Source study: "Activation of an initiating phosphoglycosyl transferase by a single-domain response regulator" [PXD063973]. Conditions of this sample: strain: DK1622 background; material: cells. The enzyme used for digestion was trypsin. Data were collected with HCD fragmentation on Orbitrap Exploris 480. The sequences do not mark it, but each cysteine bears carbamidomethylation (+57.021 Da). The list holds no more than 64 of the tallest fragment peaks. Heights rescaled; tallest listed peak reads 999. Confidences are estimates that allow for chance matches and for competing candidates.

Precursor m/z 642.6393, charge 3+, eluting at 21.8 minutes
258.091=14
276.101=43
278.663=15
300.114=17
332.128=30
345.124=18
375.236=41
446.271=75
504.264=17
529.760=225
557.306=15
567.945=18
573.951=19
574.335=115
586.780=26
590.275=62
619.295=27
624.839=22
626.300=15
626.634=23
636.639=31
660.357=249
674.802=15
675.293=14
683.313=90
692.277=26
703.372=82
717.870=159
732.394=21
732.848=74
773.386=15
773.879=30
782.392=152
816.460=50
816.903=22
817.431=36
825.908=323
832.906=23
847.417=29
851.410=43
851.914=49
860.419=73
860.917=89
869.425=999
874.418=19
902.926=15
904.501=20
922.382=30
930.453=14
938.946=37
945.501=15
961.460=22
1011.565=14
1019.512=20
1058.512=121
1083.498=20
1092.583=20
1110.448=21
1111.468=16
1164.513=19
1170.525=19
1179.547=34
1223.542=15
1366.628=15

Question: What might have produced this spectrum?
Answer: GMSSEDARFELEQATVR
Estimated probability: 99%

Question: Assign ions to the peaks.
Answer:
375.236 y3
446.271 y4
574.335 y5
703.372 y6
816.460 y7
945.501 y8
1092.583 y9
624.839 y10 2+
660.357 y11 2+
717.870 y12 2+
782.392 y13 2+
825.908 y14 2+
869.425 y15 2+
276.101 b3
1110.448 b10
1223.542 b11
557.306 y5-NH3
278.663 y5-H2O 2+
773.386 y13-H2O 2+
773.879 y13-NH3 2+
816.903 y14-H2O 2+
860.419 y15-H2O 2+
860.917 y15-NH3 2+
258.091 b3-H2O
345.124 b4-H2O
636.639 precursor-H2O 3+
Probable second peptide in the scan: MAEMTQPDSIVWCDGSEAEKKR, charge 4, m/z 642.79; its peaks: b3 332.128, b6 692.277, y9 1019.512, y10 1179.547